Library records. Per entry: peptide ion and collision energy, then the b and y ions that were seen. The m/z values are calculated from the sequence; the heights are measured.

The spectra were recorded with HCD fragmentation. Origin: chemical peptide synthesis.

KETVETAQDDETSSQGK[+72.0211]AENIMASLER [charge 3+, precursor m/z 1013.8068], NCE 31
175.119;999 = y1
209.126;13 = y3++
258.145;205 = b2
304.162;239 = y2
359.193;138 = b3
380.198;24 = b7++
417.246;80 = y3
458.261;64 = b4
504.278;416 = y4
575.315;522 = y5
623.775;12 = b11++
674.299;56 = b12++
688.351;300 = b6
706.355;462 = y6
759.388;230 = b7
761.331;68 = b14++
819.439;223 = y7
853.871;72 = b16++
887.447;192 = b8
933.482;451 = y8
953.929;92 = b17++
989.448;91 = b18++
1002.474;259 = b9
1019.473;69 = y18++
1062.525;484 = y9
1110.991;50 = b20++
1117.501;88 = b10
1133.562;437 = y10
1167.533;59 = b21++
1333.678;83 = y11
1390.699;161 = y12
1434.623;51 = b13
1605.790;134 = y14
1706.735;18 = b16

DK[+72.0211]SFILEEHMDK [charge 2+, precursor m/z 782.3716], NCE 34
147.113;356 = y1
262.140;172 = y2
316.150;999 = b2
393.180;221 = y3
403.182;752 = b3
530.239;447 = y4
659.282;270 = y5
788.324;392 = y6
901.408;799 = y7
1014.492;431 = y8
1161.561;339 = y9
1248.593;707 = y10

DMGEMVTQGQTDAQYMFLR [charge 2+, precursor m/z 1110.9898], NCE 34
175.119;259 = y1
247.075;299 = b2
288.203;127 = y2
304.096;262 = b3
433.139;543 = b4
435.271;218 = y3
564.179;216 = b5
566.312;183 = y4
663.248;104 = b6
729.375;220 = y5
764.295;36 = b7
857.434;126 = y6
928.471;661 = y7
949.375;16 = b9
1043.498;224 = y8
1144.546;358 = y9
1272.604;179 = y10
1329.626;999 = y11
1457.684;309 = y12
1558.732;922 = y13
1657.800;189 = y14
1788.841;42 = y15

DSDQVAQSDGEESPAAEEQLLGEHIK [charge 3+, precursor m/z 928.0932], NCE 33
147.113;149 = y1
203.066;347 = b2
260.197;137 = y2
318.093;360 = b3
397.256;272 = y3
446.152;877 = b4
526.298;79 = y4
545.220;350 = b5
583.320;605 = y5
616.257;125 = b6
669.357;93 = y12++
696.404;405 = y6
717.883;280 = y13++
761.399;113 = y14++
809.488;266 = y7
918.952;99 = y17++
937.547;140 = y8
976.466;68 = y18++
1019.982;129 = y19++
1066.589;297 = y9
1119.530;202 = y21++
1195.632;368 = y10
1266.669;413 = y11
1337.706;143 = y12
1434.759;999 = y13
1521.791;431 = y14
1650.833;127 = y15

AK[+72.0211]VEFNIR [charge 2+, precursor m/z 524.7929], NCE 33
175.119;99 = y1
272.160;354 = b2
288.203;21 = y2
371.229;49 = b3
402.246;34 = y3
489.274;36 = y7++
500.271;4 = b4
549.314;185 = y4
678.357;474 = y5
777.425;999 = y6
977.541;21 = y7

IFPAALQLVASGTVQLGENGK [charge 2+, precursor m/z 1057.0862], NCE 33
147.113;116 = y1
204.134;318 = y2
261.160;195 = b2
318.177;240 = y3
358.213;72 = b3
429.250;51 = b4
447.220;90 = y4
500.287;285 = b5
504.241;731 = y5
613.371;131 = b6
617.325;550 = y6
741.429;184 = b7
745.384;365 = y7
844.452;154 = y8
854.513;127 = b8
927.010;54 = y19++
945.500;109 = y9
953.582;34 = b9
1002.521;393 = y10
1024.619;26 = b10
1089.553;602 = y11
1160.591;999 = y12
1259.659;684 = y13
1372.743;433 = y14
1500.802;243 = y15
1613.886;149 = y16
1684.923;57 = y17
1853.013;59 = y19